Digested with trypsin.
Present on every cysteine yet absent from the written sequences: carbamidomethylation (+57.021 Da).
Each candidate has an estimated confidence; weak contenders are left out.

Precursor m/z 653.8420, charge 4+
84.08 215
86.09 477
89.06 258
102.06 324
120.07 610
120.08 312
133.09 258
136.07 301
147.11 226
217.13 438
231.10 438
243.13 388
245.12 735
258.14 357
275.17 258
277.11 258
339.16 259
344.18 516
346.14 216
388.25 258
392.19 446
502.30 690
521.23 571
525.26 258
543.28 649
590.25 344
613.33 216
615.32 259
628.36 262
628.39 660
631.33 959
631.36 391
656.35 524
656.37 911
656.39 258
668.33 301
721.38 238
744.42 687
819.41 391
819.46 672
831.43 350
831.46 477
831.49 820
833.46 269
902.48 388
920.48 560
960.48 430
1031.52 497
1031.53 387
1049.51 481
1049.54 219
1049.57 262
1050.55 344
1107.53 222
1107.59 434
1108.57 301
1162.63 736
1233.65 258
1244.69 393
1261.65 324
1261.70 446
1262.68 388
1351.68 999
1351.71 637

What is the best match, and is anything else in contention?
LRESGIYTEIVPFFESIENIQK
Conf.: 0.99
Runners-up: none in contention

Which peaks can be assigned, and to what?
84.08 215 immonium K-NH3
86.09 477 a1
89.06 258 ?
102.06 324 ?
120.07 610 ?
120.08 312 ?
133.09 258 ?
136.07 301 ?
147.11 226 y1
217.13 438 ?
231.10 438 internal TE
243.13 388 internal EI
245.12 735 ?
258.14 357 y2-NH3
275.17 258 y2
277.11 258 ?
339.16 259 ?
344.18 516 internal TEI
346.14 216 ?
388.25 258 y3
392.19 446 internal PFF
502.30 690 y4
521.23 571 internal PFFE
525.26 258 b9++
543.28 649 b5
590.25 344 ?
613.33 216 y5-H2O
615.32 259 ?
628.36 262 ?
628.39 660 ?
631.33 959 y5
631.36 391 ?
656.35 524 ?
656.37 911 b6
656.39 258 ?
668.33 301 ?
721.38 238 ?
744.42 687 y6
819.41 391 ?
819.46 672 b7
831.43 350 ?
831.46 477 y7
831.49 820 ?
833.46 269 ?
902.48 388 b8-H2O
920.48 560 b8
960.48 430 y8
1031.52 497 b9-H2O
1031.53 387 ?
1049.51 481 b9
1049.54 219 ?
1049.57 262 ?
1050.55 344 ?
1107.53 222 ?
1107.59 434 y9
1108.57 301 y9 iso1
1162.63 736 b10
1233.65 258 b21++
1244.69 393 b11-NH3
1261.65 324 ?
1261.70 446 b11
1262.68 388 b11 iso1
1351.68 999 y11
1351.71 637 ?